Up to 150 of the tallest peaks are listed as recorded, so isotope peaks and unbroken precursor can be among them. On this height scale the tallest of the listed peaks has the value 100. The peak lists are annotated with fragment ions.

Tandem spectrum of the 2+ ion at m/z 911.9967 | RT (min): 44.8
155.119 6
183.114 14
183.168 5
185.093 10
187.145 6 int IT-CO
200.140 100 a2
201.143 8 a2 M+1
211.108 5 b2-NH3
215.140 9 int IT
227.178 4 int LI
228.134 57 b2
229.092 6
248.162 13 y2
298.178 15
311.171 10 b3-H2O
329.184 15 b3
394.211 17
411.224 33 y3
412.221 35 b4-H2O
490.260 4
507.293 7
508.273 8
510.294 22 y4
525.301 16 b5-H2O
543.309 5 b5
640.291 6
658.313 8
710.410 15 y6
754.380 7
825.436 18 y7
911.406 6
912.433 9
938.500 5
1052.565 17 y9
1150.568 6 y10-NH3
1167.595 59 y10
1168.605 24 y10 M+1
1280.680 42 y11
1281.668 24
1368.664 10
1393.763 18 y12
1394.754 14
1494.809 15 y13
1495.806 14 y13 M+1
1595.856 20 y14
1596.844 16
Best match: NITTLIDNIDSIVYTK
Conf.: very high
Alternatives: -
Elemental formula: C81H135N19O28; Explained intensity: 75%; Bonds covered: 11 of 15

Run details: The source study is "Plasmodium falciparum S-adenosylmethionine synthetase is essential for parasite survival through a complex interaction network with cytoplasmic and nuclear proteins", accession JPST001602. Sample conditions: organism: Plasmodium falciparum; strain: NF54; extract: streptavidin pull-down of biotinylated proteins; method: nanoLC-MS/MS Orbitrap Exploris 480 DDA positive mode. Peptides were generated by digestion with trypsin. Fragmentation used: HCD.